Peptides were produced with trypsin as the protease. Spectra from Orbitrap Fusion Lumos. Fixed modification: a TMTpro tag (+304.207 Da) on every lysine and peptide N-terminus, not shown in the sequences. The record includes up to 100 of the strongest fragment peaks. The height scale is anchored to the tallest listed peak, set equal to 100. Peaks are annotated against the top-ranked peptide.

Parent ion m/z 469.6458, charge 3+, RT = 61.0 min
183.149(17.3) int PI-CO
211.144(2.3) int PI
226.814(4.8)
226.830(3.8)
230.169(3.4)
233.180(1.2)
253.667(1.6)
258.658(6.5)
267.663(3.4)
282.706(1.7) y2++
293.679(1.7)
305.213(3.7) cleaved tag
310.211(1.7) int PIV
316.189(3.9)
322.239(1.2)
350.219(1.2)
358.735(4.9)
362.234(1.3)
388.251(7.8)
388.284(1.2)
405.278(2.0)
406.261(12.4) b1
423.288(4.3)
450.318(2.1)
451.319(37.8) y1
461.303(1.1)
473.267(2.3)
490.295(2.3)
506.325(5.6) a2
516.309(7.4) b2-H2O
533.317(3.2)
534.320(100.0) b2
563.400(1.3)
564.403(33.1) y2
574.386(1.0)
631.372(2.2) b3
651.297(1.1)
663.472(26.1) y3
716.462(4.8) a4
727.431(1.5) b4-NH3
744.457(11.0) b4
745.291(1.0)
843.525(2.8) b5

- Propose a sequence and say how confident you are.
  TQPIVIK
Confidence in the match: 0.99
Next best: none